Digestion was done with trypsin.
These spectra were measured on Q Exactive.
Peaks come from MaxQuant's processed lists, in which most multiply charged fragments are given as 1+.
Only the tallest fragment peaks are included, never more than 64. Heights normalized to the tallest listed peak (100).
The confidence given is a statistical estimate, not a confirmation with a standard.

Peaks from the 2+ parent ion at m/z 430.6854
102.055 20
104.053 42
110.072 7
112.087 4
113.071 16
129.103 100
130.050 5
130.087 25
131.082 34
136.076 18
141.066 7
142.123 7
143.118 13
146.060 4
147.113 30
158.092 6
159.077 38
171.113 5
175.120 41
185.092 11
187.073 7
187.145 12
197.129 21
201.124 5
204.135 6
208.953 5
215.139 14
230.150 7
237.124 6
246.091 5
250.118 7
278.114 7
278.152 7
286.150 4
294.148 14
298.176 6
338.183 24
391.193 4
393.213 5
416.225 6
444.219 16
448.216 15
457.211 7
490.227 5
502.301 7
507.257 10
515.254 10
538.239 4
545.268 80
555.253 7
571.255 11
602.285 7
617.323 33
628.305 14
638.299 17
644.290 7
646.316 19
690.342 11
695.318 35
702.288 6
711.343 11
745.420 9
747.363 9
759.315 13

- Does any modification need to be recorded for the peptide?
  Yes, namely oxidation on M6.

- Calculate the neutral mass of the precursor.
  Evaluating 2 × (m/z − 1.00728) gives 859.356 Da.

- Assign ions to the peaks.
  {"y1": 147.113, "y2": 294.148, "y3": 457.211, "y4": 571.255, "y5": 702.288, "y6": 759.315, "b2": 159.077, "y1-H2O": 129.103, "y1-NH3": 130.087, "y2-CH4SO": 230.150, "y3-CH4SO": 393.213, "y4-CH4SO": 507.257, "y5-CH4SO": 638.299, "y6-CH4SO": 695.318, "b2-H2O": 141.066, "a2": 131.082, "imm(M)": 104.053, "imm(Y)": 136.076}

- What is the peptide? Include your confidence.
  1. TGMNYM[Oxidation]K	very high

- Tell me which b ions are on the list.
  b2.

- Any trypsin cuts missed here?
  There are none.

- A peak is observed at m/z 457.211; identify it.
  The signal at m/z 457.211 is annotated y3: the last 3 residues (YMK), charge 1+.